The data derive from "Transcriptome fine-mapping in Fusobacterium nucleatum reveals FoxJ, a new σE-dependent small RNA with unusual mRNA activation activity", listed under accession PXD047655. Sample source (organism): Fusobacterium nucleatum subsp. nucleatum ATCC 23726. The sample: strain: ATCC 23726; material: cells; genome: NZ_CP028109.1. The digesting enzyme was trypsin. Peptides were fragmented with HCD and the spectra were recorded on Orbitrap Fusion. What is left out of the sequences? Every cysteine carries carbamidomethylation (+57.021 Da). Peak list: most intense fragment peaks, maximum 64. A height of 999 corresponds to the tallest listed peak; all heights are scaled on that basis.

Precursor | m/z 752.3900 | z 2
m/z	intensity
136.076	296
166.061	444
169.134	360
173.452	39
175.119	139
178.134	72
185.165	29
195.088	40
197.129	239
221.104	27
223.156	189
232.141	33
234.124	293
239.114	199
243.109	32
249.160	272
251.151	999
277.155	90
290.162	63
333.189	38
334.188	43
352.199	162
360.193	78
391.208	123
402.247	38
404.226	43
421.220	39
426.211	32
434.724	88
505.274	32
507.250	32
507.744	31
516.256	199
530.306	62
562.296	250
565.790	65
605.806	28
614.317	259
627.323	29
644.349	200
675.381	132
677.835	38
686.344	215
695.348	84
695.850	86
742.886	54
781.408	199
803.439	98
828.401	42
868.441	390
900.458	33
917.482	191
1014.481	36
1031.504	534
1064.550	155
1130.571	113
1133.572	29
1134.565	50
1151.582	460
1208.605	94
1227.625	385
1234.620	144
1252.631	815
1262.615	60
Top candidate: YLPVYSHNQNIR
Reliability: secure, 99%
PTMs: none | Formula: C68H102N20O19 | Calculated mass: 1502.7630 Da | Precursor mass error: +1.6 ppm | Share of listed intensity explained: 37% | Backbone bonds with an ion: 9 of 11 | Protein's organism: Fusobacterium nucleatum | Neutral mass: 1502.765 Da | Residues whose order the peaks leave open: Y1-L2, N10-I11
Assigned peaks:
* 1031.504 = y8+
* 868.441 = y7+
* 1227.625 = y10+
* 136.076 = imm Y
* 249.160 = a2+
* 614.317 = y10++
* 644.349 = y5+
* 781.408 = y6+
* 516.256 = y8++
* 175.119 = y1+
* 391.208 = y6++
* 1130.571 = y9+
* 277.155 = b2+
* 434.724 = y7++
* 360.193 = internal PVY
* 565.790 = y9++
* 530.306 = y4+
* 402.247 = y3+
* 1014.481 = y8-NH3+
* 426.211 = y7-NH3++
* 507.250 = y8-H2O++
* 507.744 = y8-NH3++
* 627.323 = y5-NH3+
* 605.806 = y10-NH3++
Probable co-eluting peptide: IHTSFNQIGTATGR, charge 2, m/z 751.89; its peaks: y2+ 232.141, b2+ 251.151, y3+ 333.189, b3+ 352.199, y4+ 404.226, y5+ 505.274, y6+ 562.296, y7+ 675.381, y8+ 803.439, b7+ 828.401, y9+ 917.482, y10+ 1064.550, y11+ 1151.582, y12+ 1252.631